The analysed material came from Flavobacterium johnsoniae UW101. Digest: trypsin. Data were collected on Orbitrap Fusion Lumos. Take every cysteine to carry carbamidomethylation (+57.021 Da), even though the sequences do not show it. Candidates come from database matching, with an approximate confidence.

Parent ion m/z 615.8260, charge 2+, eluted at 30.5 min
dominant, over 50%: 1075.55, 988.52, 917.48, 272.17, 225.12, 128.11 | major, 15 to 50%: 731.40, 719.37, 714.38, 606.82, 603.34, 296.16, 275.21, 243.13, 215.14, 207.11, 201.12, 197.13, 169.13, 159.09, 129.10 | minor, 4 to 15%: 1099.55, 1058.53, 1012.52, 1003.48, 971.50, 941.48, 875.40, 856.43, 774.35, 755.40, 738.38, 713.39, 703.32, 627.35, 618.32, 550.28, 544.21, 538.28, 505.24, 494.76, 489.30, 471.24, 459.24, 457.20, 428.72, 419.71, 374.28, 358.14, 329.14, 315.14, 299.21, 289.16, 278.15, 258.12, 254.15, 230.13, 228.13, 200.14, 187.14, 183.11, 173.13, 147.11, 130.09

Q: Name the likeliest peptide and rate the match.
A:
1. (+42.01)-LSAWQNDVKK [probable]

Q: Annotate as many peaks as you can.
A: 128.11 a1 | 129.10 y1-H2O | 130.09 y1-NH3 | 147.11 y1 | 159.09 imm W | 215.14 a2 | 225.12 b2-H2O | 230.13 internal AW-CO | 243.13 b2 | 258.12 internal AW | 275.21 y2 | 296.16 b3-H2O | 315.14 internal WQ | 329.14 internal NDV | 358.14 internal QND | 374.28 y3 | 457.20 internal QNDV | 459.24 y7++ | 489.30 y4 | 494.76 y8++ | 538.28 y9++ | 544.21 internal WQND | 603.34 y5 | 606.82 prec-H2O++ | 713.39 y6-H2O | 714.38 y6-NH3 | 731.40 y6 | 917.48 y7 | 971.50 y8-NH3 | 988.52 y8 | 1058.53 y9-NH3 | 1075.55 y9

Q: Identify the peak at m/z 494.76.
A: What appears at m/z 494.76 is y8++, namely the last 8 residues (AWQNDVKK), charge 2+.

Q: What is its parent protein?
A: GldM (gldM, A5FIT0), residues 204 to 213.

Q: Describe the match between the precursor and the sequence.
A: The m/z calculates to 615.8275, so the error is -2.4 ppm.